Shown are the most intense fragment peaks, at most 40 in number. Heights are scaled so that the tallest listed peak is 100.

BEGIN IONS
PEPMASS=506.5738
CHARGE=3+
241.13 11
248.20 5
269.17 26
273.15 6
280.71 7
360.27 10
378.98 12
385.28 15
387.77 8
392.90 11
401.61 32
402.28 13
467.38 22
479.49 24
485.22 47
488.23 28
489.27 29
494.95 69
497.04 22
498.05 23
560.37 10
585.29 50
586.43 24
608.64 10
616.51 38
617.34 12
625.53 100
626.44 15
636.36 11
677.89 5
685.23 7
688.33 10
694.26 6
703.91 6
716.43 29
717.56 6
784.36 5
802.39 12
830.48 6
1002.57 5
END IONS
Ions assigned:
625.53 y11(2+)
585.29 y5
616.51 y11-H2O(2+)
401.61 b7(2+)
716.43 y6
269.17 b2
586.43 y5 M+1
467.38 b8(2+)
385.28 y3
802.39 b7
241.13 a2
392.90 b7-H2O(2+)
560.37 b5
688.33 b6
280.71 b5(2+)
717.56 y6 M+1
830.48 y7
784.36 b7-H2O
1002.57 b9-H2O
248.20 y2
First choice: (+26)-LESGM(ox)QNMSIHTK
Probability: 85%
Other possibilities: anything else, probability 15%
PTMs: an acetaldehyde adduct on the N-terminus and oxidation on M5 | Precursor mass error: -1.2 ppm | Matched intensity: 54% | Bond coverage: 7 of 12 | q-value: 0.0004 | Taxon: Homo sapiens | Neutral mass: 1516.700 Da

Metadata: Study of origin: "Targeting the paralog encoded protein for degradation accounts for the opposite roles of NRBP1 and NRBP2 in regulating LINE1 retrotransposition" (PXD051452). Sample from Homo sapiens. The sample: strain: MCF-7; material: cells; extract: immunoprecipitate, in-gel trypsin digest. The digesting enzyme was trypsin. Fragment m/z values are accurate only to about 0.5.